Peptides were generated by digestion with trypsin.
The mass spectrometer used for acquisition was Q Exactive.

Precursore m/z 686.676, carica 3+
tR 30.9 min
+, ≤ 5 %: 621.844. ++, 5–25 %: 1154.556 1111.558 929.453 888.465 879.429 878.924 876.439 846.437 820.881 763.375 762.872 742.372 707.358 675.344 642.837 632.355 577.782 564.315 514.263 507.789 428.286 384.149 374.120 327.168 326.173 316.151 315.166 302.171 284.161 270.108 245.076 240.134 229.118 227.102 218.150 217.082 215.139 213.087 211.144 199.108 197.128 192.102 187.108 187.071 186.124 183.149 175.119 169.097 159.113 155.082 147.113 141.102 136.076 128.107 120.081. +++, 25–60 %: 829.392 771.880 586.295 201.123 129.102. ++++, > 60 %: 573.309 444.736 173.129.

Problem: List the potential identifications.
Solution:
#1 SITVDEELPADGRGLGSGER: 99%

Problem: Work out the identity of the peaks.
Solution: 141.102: internal PA-CO, 169.097: internal PA, 173.129: a2, 175.119: y1, 183.149: internal LP-CO, 187.071: internal AD, 197.128: internal IT-H2O, 201.123: b2, 211.144: internal LP, 215.139: internal IT, 217.082: internal DE-CO, 245.076: internal DE, 284.161: b3-H2O, 302.171: b3, 315.166: internal GLGS, 316.151: internal TVD, 374.120: internal DEE, 444.736: y9++, 577.782: y12-NH3++, 586.295: y12++, 642.837: y13++, 675.344: y7, 707.358: y14++, 762.872: y15-H2O++, 763.375: y15-H2O++ M+1, 771.880: y15++, 820.881: y16-NH3++, 829.392: y16++, 878.924: y17++, 879.429: y17++ M+1, 888.465: y9, 929.453: y18++, 1154.556: y12-NH3